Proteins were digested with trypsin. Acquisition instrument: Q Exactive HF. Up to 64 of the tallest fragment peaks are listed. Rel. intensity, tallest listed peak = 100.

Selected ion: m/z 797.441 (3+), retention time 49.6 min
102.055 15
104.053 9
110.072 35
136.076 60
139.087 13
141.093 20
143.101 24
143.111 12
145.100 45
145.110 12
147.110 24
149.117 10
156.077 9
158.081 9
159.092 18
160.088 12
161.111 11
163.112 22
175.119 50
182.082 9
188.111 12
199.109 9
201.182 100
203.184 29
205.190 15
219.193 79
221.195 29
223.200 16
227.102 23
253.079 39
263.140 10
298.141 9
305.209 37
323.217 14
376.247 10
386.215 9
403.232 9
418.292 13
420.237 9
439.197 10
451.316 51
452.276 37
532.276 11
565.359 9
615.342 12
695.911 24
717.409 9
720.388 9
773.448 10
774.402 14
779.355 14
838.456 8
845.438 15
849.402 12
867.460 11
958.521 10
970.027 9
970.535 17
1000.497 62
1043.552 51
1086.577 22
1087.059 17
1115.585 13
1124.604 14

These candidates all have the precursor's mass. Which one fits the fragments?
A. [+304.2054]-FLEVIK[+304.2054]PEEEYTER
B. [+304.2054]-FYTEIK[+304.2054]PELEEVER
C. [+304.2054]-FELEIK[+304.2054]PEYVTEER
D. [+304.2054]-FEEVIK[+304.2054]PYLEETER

Best fit: B
Matched b and y ions by option: 4 for A, 12 for B, 3 for C and 3 for D.

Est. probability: 99%
Assigned peaks: y8 1000.497 | imm(Y) 136.076 | y1 175.119 | b1 452.276 | b6^2 695.911 | y13^2 13C 970.535 | b4 845.438 | imm(E) 102.055 | y6 774.402 | b2 615.342 | y4 532.276 | y10^2 773.448 | b5 958.521 | y3 403.232 | y13^2 970.027